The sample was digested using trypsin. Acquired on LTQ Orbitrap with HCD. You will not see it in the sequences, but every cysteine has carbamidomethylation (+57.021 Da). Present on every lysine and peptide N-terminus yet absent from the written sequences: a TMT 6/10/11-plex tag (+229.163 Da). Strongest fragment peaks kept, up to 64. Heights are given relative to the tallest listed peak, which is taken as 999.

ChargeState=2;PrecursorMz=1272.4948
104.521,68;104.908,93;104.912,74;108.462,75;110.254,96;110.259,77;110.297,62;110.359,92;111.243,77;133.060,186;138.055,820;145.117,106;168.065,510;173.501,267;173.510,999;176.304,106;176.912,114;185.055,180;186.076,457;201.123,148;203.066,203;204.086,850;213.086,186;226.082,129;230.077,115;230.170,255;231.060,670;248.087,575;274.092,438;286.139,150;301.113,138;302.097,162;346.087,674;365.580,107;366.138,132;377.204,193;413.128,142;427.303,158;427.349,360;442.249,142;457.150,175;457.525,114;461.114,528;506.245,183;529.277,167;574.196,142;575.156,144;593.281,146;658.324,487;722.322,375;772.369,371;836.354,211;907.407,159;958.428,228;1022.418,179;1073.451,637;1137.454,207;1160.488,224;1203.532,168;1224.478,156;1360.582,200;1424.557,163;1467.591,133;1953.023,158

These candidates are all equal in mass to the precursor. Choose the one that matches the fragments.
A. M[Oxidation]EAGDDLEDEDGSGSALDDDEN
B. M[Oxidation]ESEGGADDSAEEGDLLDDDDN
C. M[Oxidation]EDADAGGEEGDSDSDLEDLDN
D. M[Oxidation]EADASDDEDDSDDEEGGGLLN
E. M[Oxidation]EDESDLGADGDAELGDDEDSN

Result: B, M[Oxidation]ESEGGADDSAEEGDLLDDDDN.

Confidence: 0.99
Identified fragments:
ion	m/z
y1	133.060
y2-H2O	230.077
tag ion	230.170
y2-NH3	231.060
y2	248.087
GDL internal	286.139
GGAD internal	301.113
ADD internal	302.097
y3-NH3	346.087
b1	377.204
b2-CH4SO	442.249
y4-NH3	461.114
b2	506.245
b3-CH4SO	529.277
y5-H2O	575.156
b3	593.281
b4-CH4SO	658.324
b4	722.322
b6-CH4SO	772.369
b6	836.354
b7	907.407
b8-CH4SO	958.428
b8	1022.418
b9-CH4SO	1073.451
b9	1137.454
b10-CH4SO	1160.488
b10	1224.478
b12	1424.557